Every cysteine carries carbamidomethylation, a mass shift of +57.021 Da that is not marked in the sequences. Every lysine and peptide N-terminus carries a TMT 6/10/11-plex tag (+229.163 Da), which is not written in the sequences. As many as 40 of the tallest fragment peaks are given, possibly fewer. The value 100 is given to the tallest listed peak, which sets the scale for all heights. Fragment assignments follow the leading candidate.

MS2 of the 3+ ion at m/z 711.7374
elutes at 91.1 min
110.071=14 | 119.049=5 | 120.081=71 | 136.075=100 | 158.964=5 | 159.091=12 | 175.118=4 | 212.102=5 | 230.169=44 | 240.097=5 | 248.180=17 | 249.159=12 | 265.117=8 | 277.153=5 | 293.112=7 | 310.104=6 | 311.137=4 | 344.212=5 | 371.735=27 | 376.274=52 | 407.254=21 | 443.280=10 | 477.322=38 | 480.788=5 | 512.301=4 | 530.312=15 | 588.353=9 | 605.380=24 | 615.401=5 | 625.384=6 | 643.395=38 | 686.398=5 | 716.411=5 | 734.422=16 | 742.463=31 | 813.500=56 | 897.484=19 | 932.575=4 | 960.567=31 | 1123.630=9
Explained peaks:
- y1 +K, 376.274
- y2 +T, 477.322
- y3 +Q, 605.380
- y4 +E, 734.422
- y5 +Y, 897.484
- b1 +N, 344.212
- b2 +V, 443.280
- b3 +S, 530.312
- b4 +I, 643.395
- b5 +V, 742.463
- b6 +A, 813.500
- b7 +F, 960.567
- b8 +Y, 1123.630
- y3-NH3, 588.353
- y4-H2O, 716.411
- b3-H2O, 512.301
- b4-H2O, 625.384
- a4, 615.401
- a7, 932.575
- YI-CO internal, 249.159
- YE-CO internal, 265.117
- YI internal, 277.153
- YE internal, 293.112
- FY internal, 311.137
- imm F, 120.081
- imm Y, 136.075
- whole tag, 230.169
Peptide call: NVSIVAFYIYEQTK
Probability: 99%
Elemental formula: C95[13C]8H159N19[15N]2O27; Mass error: -0.9 ppm; Intensity explained: 83%; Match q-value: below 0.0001; Protein match: Structural maintenance of chromosomes protein 4 (Smc4, Q8CG47); Protein positions: 1227-1240; Protein's organism: Mus musculus; Stretches of unproven order: none

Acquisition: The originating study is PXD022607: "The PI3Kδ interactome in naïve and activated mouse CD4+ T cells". The biological material was derived from Mus musculus. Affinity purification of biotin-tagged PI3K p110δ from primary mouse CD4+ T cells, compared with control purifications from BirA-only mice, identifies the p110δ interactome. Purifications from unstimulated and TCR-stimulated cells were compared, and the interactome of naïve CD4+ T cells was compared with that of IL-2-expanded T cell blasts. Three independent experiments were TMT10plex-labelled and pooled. Sample conditions: material: CD4+ T cell blasts; extract: streptavidin affinity purification; mixed: p110δ-AviTag vs control pull-down, unstimulated vs TCR-stimulated. Peptides were produced with trypsin as the protease. The instrument was Q Exactive Plus, and the fragmentation method was HCD.